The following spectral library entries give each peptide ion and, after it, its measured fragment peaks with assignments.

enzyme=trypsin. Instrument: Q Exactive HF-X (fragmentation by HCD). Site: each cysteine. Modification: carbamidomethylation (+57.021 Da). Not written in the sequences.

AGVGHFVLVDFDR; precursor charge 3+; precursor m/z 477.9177
(101.071,297) (a2)
(110.071,426) (immonium H)
(120.081,885) (immonium F)
(129.066,137) (b2)
(129.102,313)
(136.075,594)
(147.113,204)
(175.119,766) (y1)
(185.165,164)
(195.088,199)
(199.180,168)
(201.124,164)
(207.112,321)
(215.703,137)
(215.730,184)
(227.175,156)
(233.163,173)
(235.107,369)
(320.681,337)
(342.155,138) (int GHF)
(357.174,265)
(372.204,160)
(377.223,133)
(437.213,674) (y3)
(441.224,144) (int VGHF)
(460.950,136)
(490.262,211)
(531.328,174)
(552.239,999) (y4)
(569.278,275) (b6)
(577.347,217)
(614.345,141)
(646.349,140)
(651.308,547) (y5)
(668.349,466) (b7)
(743.403,219)
(764.393,255) (y6)
(781.437,285) (b8)
(863.458,213) (y7)
(1010.532,204) (y8)
Conf.: very strong, 99%

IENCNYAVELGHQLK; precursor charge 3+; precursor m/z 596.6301
(129.102,460) (y1-H2O)
(130.087,177) (y1-NH3)
(136.076,623) (immonium Y)
(142.110,218)
(147.112,269) (y1)
(149.321,89)
(158.092,89)
(159.113,999)
(175.119,380)
(185.165,131)
(187.107,200)
(187.144,80)
(201.123,88)
(215.139,318) (a2)
(215.463,286)
(217.081,108)
(243.133,195) (b2)
(259.074,87)
(275.080,122)
(276.133,264)
(277.085,97)
(305.160,385)
(322.187,91)
(422.138,96)
(562.274,80)
(563.261,102)
(580.289,260)
(582.335,108) (y5)
(695.418,105) (y6)
(769.360,92)
(769.857,149)
(778.350,84)
(778.841,110)
(787.366,80)
(801.368,136)
(824.460,213) (y7)
(923.527,121) (y8)
(935.415,407)
(994.568,131) (y9)
(1063.501,100)
Conf.: very strong, 99%

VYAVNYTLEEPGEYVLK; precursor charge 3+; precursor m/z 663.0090
(147.112,205) (y1)
(169.060,104)
(173.128,123)
(183.149,206)
(185.164,148)
(186.087,352)
(211.144,209)
(233.164,654)
(235.143,310) (a2)
(243.133,128) (int LE)
(259.093,108) (int EE)
(260.196,104) (y2)
(261.158,376)
(263.138,270) (b2)
(284.124,172) (int EPG)
(285.155,112) (int AVN)
(304.986,133)
(334.176,212) (b3)
(361.149,137)
(397.196,110)
(403.227,424) (y7^2)
(416.248,152)
(447.187,270) (int PGEY)
(518.256,108)
(522.326,157) (y4)
(531.256,105)
(546.258,239) (int PGEYV)
(708.389,178) (y6)
(713.396,132)
(713.900,170)
(793.382,122) (b7-H2O)
(805.444,999) (y7)
(934.474,143)
(949.472,173)
(950.474,372)
(1047.552,122)
(1062.557,149)
(1063.549,588)
(1103.567,120)
(1111.549,118)
Conf.: very strong, 99%

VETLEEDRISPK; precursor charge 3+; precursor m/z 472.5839
(101.071,170)
(102.055,230) (immonium E)
(110.071,244)
(120.081,476)
(129.102,999) (y1-H2O)
(130.086,373) (y1-NH3)
(136.075,468)
(143.118,160)
(147.113,817) (y1)
(157.133,279)
(173.129,149)
(175.119,441)
(183.112,181)
(185.164,722)
(186.124,186)
(187.144,612)
(200.139,158)
(201.123,879) (a2)
(213.086,190)
(213.159,325)
(214.118,471)
(215.139,282)
(226.155,189) (y2-H2O)
(229.118,442) (b2)
(244.165,827) (y2)
(246.181,193)
(260.197,951)
(327.204,224)
(454.264,171)
(456.278,188)
(487.250,159) (y8^2)
(505.263,198)
(543.791,254) (y9^2)
(594.316,622) (y10^2)
(604.332,214)
(649.831,260) (y11-H2O^2)
(658.838,222) (y11^2)
(733.373,506)
(844.449,167) (y7)
(973.486,320) (y8)
Conf.: very strong, 99%

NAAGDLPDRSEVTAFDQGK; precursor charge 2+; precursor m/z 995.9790
(147.113,185) (y1)
(186.088,398) (b2)
(204.135,430) (y2)
(216.191,289)
(216.213,454)
(216.233,130)
(257.125,147) (b3)
(304.988,155)
(314.183,370) (y3-H2O)
(315.164,546) (y3-NH3)
(332.192,684) (y3)
(429.173,195) (b5)
(435.191,134)
(447.219,620) (y4)
(594.287,499) (y5)
(665.326,279) (y6)
(766.377,394) (y7)
(767.365,134)
(781.893,999) (y14^2)
(867.920,132) (y16^2)
(903.430,195) (y17^2)
(922.937,197) (b18^2)
(939.458,124)
(969.475,159)
(986.966,395) (precursor-H2O^2)
(987.473,718) (precursor-NH3^2)
(1126.515,335) (b11)
(1127.495,130)
(1225.578,421) (b12)
(1237.595,173)
(1326.624,287) (b13)
(1397.672,326) (b14)
(1398.654,289)
(1449.706,330) (y13)
(1450.691,230)
(1544.734,395) (b15)
(1562.783,125) (y14)
(1659.782,784) (b16)
(1787.813,296) (b17)
(1788.779,135)
Conf.: very strong, 99%